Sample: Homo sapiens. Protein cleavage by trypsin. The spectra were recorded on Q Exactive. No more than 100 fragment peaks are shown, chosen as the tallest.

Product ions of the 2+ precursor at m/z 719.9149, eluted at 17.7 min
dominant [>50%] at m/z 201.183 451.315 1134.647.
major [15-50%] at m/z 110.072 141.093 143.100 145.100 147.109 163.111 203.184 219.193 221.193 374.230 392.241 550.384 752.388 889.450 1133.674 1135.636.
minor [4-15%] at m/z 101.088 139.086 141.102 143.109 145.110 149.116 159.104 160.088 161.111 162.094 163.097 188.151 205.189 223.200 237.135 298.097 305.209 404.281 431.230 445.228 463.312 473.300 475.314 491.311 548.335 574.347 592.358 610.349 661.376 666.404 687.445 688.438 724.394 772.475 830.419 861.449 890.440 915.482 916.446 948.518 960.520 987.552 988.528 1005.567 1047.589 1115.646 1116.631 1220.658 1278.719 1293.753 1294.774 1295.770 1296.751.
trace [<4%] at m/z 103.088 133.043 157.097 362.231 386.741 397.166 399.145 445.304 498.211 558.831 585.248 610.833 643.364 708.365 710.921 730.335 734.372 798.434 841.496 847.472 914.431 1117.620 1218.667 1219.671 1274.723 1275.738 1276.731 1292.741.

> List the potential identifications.
1. [+304.2054]-SVTC[+57.0215]HVK[+304.2054], probability 0.99

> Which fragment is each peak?
immonium H (110.072), immonium C(cam) (133.043), intact tag (305.209), b1 (392.241), internal C[+57.0215]HV (397.166), internal TC[+57.0215]H (399.145), b5^2 (445.228), y1 (451.315), a2 (463.312), b2-18 (473.300), b2 (491.311), internal VTC[+57.0215]H (498.211), y2 (550.384), b3-18 (574.347), b3 (592.358), y3 (687.445), a4 (724.394), b4-18 (734.372), b4 (752.388), y4 (847.472), a5 (861.449), b5 (889.450), y5 (948.518), y6 (1047.589)